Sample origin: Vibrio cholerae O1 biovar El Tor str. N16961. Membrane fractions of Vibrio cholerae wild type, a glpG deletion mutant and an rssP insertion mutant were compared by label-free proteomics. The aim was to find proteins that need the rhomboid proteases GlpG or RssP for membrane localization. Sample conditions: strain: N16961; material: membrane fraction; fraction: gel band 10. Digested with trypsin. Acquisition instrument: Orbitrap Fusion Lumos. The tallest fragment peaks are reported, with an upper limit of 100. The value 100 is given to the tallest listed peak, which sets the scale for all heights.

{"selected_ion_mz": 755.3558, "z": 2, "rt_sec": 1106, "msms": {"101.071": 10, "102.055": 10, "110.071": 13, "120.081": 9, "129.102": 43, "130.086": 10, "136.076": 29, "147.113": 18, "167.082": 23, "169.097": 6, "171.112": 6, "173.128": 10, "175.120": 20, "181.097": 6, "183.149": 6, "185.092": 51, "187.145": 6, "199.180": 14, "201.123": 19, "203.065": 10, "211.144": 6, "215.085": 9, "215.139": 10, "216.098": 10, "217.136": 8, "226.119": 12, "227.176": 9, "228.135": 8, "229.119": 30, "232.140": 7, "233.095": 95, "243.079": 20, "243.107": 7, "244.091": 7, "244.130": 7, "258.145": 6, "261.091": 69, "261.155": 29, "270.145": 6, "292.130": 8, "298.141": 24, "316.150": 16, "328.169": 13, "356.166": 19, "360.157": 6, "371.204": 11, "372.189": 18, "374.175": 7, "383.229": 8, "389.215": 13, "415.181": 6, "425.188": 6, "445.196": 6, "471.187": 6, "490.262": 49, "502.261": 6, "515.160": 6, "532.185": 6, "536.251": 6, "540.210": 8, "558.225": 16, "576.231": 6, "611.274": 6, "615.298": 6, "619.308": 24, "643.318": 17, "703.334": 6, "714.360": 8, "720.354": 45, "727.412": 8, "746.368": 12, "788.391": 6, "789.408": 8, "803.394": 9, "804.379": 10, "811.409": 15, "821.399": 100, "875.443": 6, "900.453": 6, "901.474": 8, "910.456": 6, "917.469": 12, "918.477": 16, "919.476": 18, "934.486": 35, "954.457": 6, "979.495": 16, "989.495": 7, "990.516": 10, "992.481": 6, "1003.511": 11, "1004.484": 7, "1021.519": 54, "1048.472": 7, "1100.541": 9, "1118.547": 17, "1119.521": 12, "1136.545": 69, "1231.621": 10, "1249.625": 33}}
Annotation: y1+ +K (147.11), y2+ +N (261.16), y3+ +Q (389.22), y4+ +T (490.26), y5+ +E (619.31), y6+ +T (720.35), y7+ +T (821.40), y8+ +L (934.49), y9+ +S (1021.52), y10+ +D (1136.55), y11+ +I (1249.63), b2+ +EM (261.09), b3+ +I (374.18), b5+ +DS (576.23), y1-H2O+ (129.10), y1-NH3+ (130.09), y2-NH3+ (244.13), y3-H2O+ (371.20), y3-NH3+ (372.19), y7-H2O+ (803.39), y7-NH3+ (804.38), y9-H2O+ (1003.51), y9-NH3+ (1004.48), y9-H2O++ (502.26), y10-NH3+ (1119.52), y11-H2O+ (1231.62), b2-H2O+ (243.08), b3-H2O+ (356.17), b4-H2O+ (471.19), b5-H2O+ (558.23), a1+ (102.06), a2+ (233.10), internal SL-CO (173.13), internal LT-CO (187.15), internal SL (201.12), internal DS (203.07), internal LT (215.14), internal ID (229.12), internal QN (243.11), internal IDS-H2O (298.14), internal IDS (316.15), internal MID (360.16), imm. Q (101.07)
Peptide: EMIDSLTTETQNK
Confidence: almost certain
Modified residues: none
Theoretical neutral mass: 1508.7028 Da
Matched intensity: 64%
Cleavages seen: 11 of 12
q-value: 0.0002
From protein: Methyl-accepting chemotaxis protein (VC_A0268, Q9KMQ2)
Location: 42-54
Organism: Vibrio cholerae
Neutral mass: 1508.697 Da